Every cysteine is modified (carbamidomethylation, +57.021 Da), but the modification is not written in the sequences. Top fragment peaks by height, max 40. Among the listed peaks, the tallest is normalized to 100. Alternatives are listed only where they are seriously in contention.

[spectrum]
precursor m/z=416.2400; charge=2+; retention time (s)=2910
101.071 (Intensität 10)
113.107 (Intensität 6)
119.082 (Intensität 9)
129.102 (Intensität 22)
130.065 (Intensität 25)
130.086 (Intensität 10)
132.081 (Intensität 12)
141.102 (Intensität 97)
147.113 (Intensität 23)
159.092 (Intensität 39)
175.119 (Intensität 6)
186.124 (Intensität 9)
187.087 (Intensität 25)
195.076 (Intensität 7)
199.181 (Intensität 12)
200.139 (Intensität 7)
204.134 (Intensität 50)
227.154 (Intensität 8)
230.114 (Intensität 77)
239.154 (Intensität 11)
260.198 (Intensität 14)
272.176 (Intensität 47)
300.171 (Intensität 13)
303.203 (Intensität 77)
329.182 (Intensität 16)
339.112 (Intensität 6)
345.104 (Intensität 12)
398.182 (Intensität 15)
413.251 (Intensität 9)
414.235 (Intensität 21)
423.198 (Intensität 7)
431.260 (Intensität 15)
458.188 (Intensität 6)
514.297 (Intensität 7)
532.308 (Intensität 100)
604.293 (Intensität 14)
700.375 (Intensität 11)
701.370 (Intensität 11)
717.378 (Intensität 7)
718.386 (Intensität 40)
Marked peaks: 147.113 [y(1)] | 204.134 [y(2)] | 303.203 [y(3)] | 431.260 [y(4)] | 532.308 [y(5)] | 718.386 [y(6)] | 300.171 [b(2)] | 129.102 [y(1)-H2O] | 130.086 [y(1)-NH3] | 186.124 [y(2)-H2O] | 413.251 [y(4)-H2O] | 414.235 [y(4)-NH3] | 514.297 [y(5)-H2O] | 700.375 [y(6)-H2O] | 272.176 [a(2)] | 230.114 [internal TQ] | 329.182 [internal TQV] | 101.071 [imm. Q] | 159.092 [imm. W]
Suggested sequence: LWTQVGK
Match probability: 99%
Other contenders: none in contention
Mods: none | Monoisotopic mass: 830.4650 Da | Error: +0.5 ppm | Share of listed intensity explained: 66% | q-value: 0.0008 | From protein: Multifunctional fusion protein (g.33760, A0A1B6GJ23) | Location: 301-307 | Measured neutral mass: 830.465 Da | Order not shown by the fragments: none

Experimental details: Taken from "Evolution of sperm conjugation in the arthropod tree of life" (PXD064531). Sample details: organism: Cuerna striata; material: spermatostyles (pooled from several males); extract: SDS-PAGE gel slice, in-gel tryptic digest; fraction: gel slice 3. Proteins were subjected to digestion with trypsin. Instrument = Orbitrap Fusion Lumos.